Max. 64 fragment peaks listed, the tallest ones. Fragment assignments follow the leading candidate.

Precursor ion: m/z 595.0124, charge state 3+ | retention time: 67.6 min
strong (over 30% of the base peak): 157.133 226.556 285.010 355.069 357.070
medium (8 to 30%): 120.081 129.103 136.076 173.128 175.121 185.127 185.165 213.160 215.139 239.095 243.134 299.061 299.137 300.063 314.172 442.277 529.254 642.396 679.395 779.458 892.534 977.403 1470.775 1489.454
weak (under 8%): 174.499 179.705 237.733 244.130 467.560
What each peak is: y1 at 175.121, y4 at 442.277, y6 at 642.396, y7 at 779.458, y8 at 892.534, b2 at 185.127, b3 at 314.172, a2 at 157.133
Top hit: AIELLVDHIHSIPIGR
Est. probability: 90%
Molecular formula: C81H135N23O22
Monoisotopic mass: 1782.0152 Da
Precursor error: +0.1 ppm
Cleavages seen: 7 of 15
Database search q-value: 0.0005

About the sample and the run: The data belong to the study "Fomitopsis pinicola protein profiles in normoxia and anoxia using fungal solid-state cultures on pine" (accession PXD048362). The sample comes from Fomitopsis pinicola. Protease used: trypsin. For these measurements the instrument was Orbitrap Exploris 480.